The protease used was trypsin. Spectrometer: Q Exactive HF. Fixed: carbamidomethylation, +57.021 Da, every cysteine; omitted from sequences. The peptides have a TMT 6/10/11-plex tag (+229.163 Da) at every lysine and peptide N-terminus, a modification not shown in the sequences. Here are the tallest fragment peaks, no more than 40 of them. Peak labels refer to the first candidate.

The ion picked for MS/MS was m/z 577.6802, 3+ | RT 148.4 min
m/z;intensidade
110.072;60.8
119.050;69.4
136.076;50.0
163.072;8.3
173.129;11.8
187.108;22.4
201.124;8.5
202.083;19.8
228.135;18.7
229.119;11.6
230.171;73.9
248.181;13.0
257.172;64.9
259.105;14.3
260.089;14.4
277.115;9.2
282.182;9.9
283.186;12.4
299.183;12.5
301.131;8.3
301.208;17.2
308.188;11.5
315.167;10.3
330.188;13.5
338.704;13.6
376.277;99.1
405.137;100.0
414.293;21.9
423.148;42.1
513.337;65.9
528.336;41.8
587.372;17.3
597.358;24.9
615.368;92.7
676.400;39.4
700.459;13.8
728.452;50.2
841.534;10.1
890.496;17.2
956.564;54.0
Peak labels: 376.28 -> y1 | 513.34 -> y2 | 257.17 -> y2^2 | 676.40 -> y3 | 338.70 -> y3^2 | 890.50 -> y5 | 301.21 -> b1 | 414.29 -> b2 | 528.34 -> b3 | 615.37 -> b4 | 728.45 -> b5 | 841.53 -> b6 | 956.56 -> b7 | 330.19 -> y3-17^2 | 597.36 -> b4-18 | 587.37 -> a4 | 700.46 -> a5 | 173.13 -> internal SI-28 | 201.12 -> internal SI | 202.08 -> internal NS | 228.14 -> internal LN | 229.12 -> internal ID | 301.13 -> internal YH | 315.17 -> internal LNS | 110.07 -> Imm-H | 136.08 -> Imm-Y | 230.17 -> tag ion
Call: ALNSIIDVYHK - near certain
Elemental formula: C74[13C]8H133N17[15N]2O21 | Calculated mass: 1730.0133 Da | Error: +3.2 ppm | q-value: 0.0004 | Neutral mass: 1730.019 Da